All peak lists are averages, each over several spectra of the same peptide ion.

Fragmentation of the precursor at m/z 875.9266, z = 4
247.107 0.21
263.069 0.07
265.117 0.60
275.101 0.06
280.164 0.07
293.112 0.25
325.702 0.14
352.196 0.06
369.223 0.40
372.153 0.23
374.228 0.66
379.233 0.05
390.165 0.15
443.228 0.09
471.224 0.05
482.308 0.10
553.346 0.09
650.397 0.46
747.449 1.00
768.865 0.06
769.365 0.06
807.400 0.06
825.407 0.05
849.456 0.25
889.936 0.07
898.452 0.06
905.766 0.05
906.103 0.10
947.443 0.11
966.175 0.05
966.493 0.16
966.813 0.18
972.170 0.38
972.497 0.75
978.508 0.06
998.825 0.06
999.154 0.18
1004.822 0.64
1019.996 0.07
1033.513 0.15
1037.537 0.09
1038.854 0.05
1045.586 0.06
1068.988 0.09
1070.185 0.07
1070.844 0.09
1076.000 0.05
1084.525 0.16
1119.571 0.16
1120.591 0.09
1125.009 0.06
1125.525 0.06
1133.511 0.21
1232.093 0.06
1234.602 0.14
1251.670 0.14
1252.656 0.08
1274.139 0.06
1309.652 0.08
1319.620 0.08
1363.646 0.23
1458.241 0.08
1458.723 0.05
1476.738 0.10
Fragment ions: a(2) at 265.117; b(2)-H2O at 275.101; b(2) at 293.112; y(6)(2+) at 325.702; y(3)-NH3 at 352.196; y(3) at 369.223; b(3)-H2O at 372.153; y(7)(2+) at 374.228; internal PPAL at 379.233; b(3) at 390.165; b(4)-H2O at 471.224; y(4) at 482.308; y(5) at 553.346; y(6) at 650.397; y(7) at 747.449; y(14)(2+) at 807.400; y(23)(3+) at 905.766; y(23)(3+) iso1 at 906.103; b(9)-H2O at 966.493; y(26)(3+) at 1004.822; y(18)(2+) at 1033.513; y(28)(3+) at 1070.185; y(10) at 1119.571; y(10) iso1 at 1120.591; b(19)-NH3(2+) at 1125.525; y(11) at 1234.602; y(12) at 1363.646; y(13)-H2O at 1458.723; y(13) at 1476.738
Peptide call: EYPVPSLPTRQS[+79.9663]PLQNHLEDNEEPPALPPR, probability 75%; alternatively EYPVPS[+79.9663]LPTRQSPLQNHLEDNEEPPALPPR, probability 15%; alternatively EYPVPSLPT[+79.9663]RQSPLQNHLEDNEEPPALPPR, probability 5%
Same sequence; the site is what is uncertain.
Source protein: Hematopoietic lineage cell-specific protein (Hcls1, P49710)

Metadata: Source species: Mus musculus. The data were collected using HCD fragmentation.